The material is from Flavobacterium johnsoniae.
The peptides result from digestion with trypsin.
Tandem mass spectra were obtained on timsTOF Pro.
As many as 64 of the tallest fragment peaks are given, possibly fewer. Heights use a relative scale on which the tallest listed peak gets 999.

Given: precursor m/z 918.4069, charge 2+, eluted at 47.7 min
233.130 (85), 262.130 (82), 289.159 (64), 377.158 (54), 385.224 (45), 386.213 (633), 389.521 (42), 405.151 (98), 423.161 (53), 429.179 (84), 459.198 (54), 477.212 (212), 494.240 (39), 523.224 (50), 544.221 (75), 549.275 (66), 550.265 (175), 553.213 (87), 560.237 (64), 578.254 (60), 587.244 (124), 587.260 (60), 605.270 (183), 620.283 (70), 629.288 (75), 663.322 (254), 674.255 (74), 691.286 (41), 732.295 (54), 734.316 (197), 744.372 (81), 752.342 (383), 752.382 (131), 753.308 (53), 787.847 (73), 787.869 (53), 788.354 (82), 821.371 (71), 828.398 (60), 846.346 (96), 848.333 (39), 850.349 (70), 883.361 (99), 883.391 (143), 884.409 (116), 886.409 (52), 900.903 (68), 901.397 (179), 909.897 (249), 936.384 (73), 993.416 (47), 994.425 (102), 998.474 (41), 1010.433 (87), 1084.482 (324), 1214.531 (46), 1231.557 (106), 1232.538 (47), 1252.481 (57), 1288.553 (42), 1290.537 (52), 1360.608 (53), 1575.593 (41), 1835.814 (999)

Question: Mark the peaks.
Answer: 289.159 -> y2+ | 386.213 -> y3+ | 459.198 -> b4-H2O+ | 477.212 -> b4+ | 549.275 -> y4+ | 587.260 -> b5-H2O+ | 605.270 -> b5+ | 663.322 -> y5+ | 734.316 -> b6-H2O+ | 752.342 -> b6+ | 787.847 -> y13++ | 788.354 -> y13++ isotope | 821.371 -> b7-H2O+ | 883.391 -> y7+ | 909.897 -> precursor-NH3++ | 936.384 -> b8-NH3+ | 993.416 -> b9-NH3+ | 1010.433 -> b9+ | 1084.482 -> y9+ | 1214.531 -> y10-NH3+ | 1231.557 -> y10+ | 1835.814 -> precursor+

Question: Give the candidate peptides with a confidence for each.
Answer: NFNTQFSNGYNYPNR
Confidence: very strong
Lower-ranked matches: nothing close

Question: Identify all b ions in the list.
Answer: b4, b5, b6 and b9.

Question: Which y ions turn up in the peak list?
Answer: y2, y3, y4, y5, y7, y9, y10 and y13.

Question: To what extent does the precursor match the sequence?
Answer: Calculation gives m/z 918.4084, hence an error of -1.7 ppm.

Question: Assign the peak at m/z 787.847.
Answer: The peak at m/z 787.847 is the ion y13++, which here means the last 13 residues (NTQFSNGYNYPNR), charge 2+.